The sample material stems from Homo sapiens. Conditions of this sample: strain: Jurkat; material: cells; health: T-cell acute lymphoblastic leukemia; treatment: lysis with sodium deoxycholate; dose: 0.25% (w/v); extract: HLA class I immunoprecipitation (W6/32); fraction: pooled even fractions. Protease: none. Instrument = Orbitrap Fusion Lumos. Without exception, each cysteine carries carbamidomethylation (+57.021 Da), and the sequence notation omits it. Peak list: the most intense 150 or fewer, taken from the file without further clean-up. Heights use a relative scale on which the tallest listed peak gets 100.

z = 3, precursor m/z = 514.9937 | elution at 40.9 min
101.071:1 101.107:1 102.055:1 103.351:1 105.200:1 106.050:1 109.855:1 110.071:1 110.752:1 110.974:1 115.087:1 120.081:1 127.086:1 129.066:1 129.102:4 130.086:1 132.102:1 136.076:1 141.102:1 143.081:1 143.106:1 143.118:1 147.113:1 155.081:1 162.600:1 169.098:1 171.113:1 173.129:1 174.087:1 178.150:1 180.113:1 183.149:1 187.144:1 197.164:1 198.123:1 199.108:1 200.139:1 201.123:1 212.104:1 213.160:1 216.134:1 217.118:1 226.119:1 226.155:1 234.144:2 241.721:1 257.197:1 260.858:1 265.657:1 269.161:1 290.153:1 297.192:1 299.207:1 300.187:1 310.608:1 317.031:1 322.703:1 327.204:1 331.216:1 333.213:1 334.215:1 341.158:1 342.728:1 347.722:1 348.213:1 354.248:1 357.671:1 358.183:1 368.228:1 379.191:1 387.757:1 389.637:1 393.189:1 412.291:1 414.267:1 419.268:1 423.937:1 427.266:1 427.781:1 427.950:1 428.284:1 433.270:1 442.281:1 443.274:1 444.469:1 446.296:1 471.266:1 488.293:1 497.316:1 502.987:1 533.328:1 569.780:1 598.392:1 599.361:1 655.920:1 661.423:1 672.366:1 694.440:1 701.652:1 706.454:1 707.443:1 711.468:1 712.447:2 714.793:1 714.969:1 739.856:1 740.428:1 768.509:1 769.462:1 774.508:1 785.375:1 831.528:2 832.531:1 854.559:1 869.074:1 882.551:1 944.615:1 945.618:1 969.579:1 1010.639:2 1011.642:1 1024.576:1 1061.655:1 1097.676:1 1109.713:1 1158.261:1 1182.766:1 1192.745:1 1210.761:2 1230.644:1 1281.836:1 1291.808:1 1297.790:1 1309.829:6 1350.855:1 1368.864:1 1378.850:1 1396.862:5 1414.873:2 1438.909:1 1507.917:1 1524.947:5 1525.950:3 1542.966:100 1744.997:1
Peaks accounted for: 101.107 immonium K, 129.102 y_1-H2O, 130.086 y_1-NH3, 147.113 y_1, 174.087 a_2, 216.134 y_2-H2O, 217.118 y_2-NH3, 234.144 y_2, 300.187 b_5 2+, 322.703 y_6-NH3 2+, 331.216 y_6 2+, 333.213 y_3, 334.215 y_3 isotope, 341.158 b_3-NH3, 347.722 b_6-H2O 2+, 348.213 b_6-NH3 2+, 358.183 b_3, 387.757 y_7 2+, 428.284 y_4-H2O, 433.270 b_8-NH3 2+, 443.274 a_4, 446.296 y_4, 471.266 b_4, 497.316 b_9-NH3 2+, 533.328 y_5, 599.361 b_5, 661.423 y_6, 694.440 b_6-H2O, 706.454 y_13-NH3 2+, 712.447 b_6, 714.969 y_13 2+, 769.462 b_7, 774.508 y_7, 831.528 y_8, 832.531 y_8 isotope, 854.559 a_8, 882.551 b_8, 944.615 y_9, 945.618 y_9 isotope, 1010.639 b_9, 1011.642 b_9 isotope, 1097.676 b_10, 1182.766 a_11, 1192.745 b_11-H2O, 1210.761 b_11, 1281.836 a_12, 1291.808 b_12-H2O, 1309.829 b_12, 1368.864 a_13, 1378.850 b_13-H2O, 1396.862 b_13, 1542.966 precursor
ID: NSRIKLGLKSLVSK
Conf.: 0.50
Runners-up: NSRIKLGIKSLVSK (0.50)
Neutral mass: 1541.959 Da